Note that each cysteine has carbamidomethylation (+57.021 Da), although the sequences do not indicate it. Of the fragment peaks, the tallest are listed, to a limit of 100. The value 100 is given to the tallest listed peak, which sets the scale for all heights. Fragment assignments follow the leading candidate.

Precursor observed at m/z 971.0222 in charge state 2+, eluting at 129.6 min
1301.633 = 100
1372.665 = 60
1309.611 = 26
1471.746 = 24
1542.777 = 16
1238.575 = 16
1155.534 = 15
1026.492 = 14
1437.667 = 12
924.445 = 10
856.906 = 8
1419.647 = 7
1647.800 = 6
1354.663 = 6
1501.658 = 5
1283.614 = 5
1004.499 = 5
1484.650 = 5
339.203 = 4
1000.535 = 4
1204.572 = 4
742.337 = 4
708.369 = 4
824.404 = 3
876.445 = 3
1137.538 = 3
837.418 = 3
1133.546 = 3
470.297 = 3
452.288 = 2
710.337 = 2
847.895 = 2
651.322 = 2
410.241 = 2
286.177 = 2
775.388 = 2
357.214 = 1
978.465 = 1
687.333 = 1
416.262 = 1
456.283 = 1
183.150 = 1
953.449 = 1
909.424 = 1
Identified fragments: y7 = 775.388, y8 +T = 876.445, y9 +Q = 1004.499, y10 +E = 1133.546, y11 +A = 1204.572, y12 +P = 1301.633, y12 2+ = 651.322, y13 +A = 1372.665, y14 +V = 1471.746, y15 +A = 1542.777, b3 +TAL = 286.177, b5 +LA = 470.297, y6-NH3 = 687.333, y12-H2O = 1283.614, y13-H2O = 1354.663, b5-H2O = 452.288, internal AVAP = 339.203
Putative peptide: TALLAVAPAEQTAETVEAR (confident, 99%)
PTMs: none | Backbone bonds with an ion: 10 of 18 | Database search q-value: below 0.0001 | From protein: C3H1-type domain-containing protein (BN1205_107870, V4YKS0) | Protein positions: 61-79 | Taxon: Toxoplasma gondii | Stretches of unproven order: T1-L3, A13-R19

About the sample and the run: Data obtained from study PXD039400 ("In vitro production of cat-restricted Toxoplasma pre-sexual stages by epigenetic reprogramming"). Species in the dataset: Homo sapiens and Toxoplasma gondii RH. Digestion was done with trypsin. The instrument used was Q Exactive HF.